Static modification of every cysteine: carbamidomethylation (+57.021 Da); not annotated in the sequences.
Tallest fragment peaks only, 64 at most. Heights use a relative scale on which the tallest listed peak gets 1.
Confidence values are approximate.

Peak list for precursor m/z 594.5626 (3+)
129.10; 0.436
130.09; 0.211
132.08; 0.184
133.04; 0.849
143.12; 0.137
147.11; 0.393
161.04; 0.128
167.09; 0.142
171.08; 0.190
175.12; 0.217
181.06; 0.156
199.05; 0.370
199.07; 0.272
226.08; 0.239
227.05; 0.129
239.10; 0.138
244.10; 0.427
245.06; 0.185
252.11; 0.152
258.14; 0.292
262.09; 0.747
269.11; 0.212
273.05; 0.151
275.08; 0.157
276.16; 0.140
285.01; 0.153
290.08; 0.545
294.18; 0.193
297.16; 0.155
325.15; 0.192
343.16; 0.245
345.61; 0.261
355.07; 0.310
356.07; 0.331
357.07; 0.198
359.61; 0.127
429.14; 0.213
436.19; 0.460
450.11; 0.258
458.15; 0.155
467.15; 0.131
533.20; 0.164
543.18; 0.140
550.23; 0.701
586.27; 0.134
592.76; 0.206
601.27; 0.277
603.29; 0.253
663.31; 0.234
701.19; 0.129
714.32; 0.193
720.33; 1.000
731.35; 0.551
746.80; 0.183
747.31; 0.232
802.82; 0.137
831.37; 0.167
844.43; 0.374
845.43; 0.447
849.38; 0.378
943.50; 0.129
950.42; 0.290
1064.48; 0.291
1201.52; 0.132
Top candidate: CECMHNTEGLNCEK
Assignment confidence: 99%
Modified residues: only the fixed ones; Calculated mass: 1780.6637 Da; Precursor error: +1.3 ppm; Intensity explained: 58%; Bond coverage: 12 of 13; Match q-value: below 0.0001; Neutral mass: 1780.666 Da
Interpreted peaks:
129.10; 0.436 y1-H2O
130.09; 0.211 y1-NH3
132.08; 0.184 unknown
133.04; 0.849 a1
143.12; 0.137 unknown
147.11; 0.393 y1
161.04; 0.128 unknown
167.09; 0.142 unknown
171.08; 0.190 unknown
175.12; 0.217 unknown
181.06; 0.156 unknown
199.05; 0.370 unknown
199.07; 0.272 unknown
226.08; 0.239 unknown
227.05; 0.129 unknown
239.10; 0.138 unknown
244.10; 0.427 unknown
245.06; 0.185 unknown
252.11; 0.152 internal HN
258.14; 0.292 y2-H2O
262.09; 0.747 a2
269.11; 0.212 internal MH
273.05; 0.151 unknown
275.08; 0.157 internal NC
276.16; 0.140 y2
285.01; 0.153 unknown
290.08; 0.545 b2
294.18; 0.193 unknown
297.16; 0.155 unknown
325.15; 0.192 unknown
343.16; 0.245 unknown
345.61; 0.261 unknown
355.07; 0.310 unknown
356.07; 0.331 unknown
357.07; 0.198 unknown
359.61; 0.127 b5++
429.14; 0.213 internal CMH
436.19; 0.460 y3
450.11; 0.258 b3
458.15; 0.155 b7-H2O++
467.15; 0.131 b7++
533.20; 0.164 y4-NH3
543.18; 0.140 internal CMHN
550.23; 0.701 y4
586.27; 0.134 unknown
592.76; 0.206 y10-NH3++
601.27; 0.277 y10++
603.29; 0.253 unknown
663.31; 0.234 y5
701.19; 0.129 unknown
714.32; 0.193 unknown
720.33; 1.000 y6
731.35; 0.551 unknown
746.80; 0.183 y12++
747.31; 0.232 y12++ M+1
802.82; 0.137 y13-NH3++
831.37; 0.167 y7-H2O
844.43; 0.374 unknown
845.43; 0.447 unknown
849.38; 0.378 y7
943.50; 0.129 unknown
950.42; 0.290 y8
1064.48; 0.291 y9
1201.52; 0.132 y10
Probably co-isolated: ENVIQNNEAR [z=2] - 175.12 -> y1; 343.16 -> b3; 603.29 -> y5; 731.35 -> y6; 844.43 -> y7; 943.50 -> y8

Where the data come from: Enzymatic digestion was performed using trypsin. How were the ions fragmented? By HCD.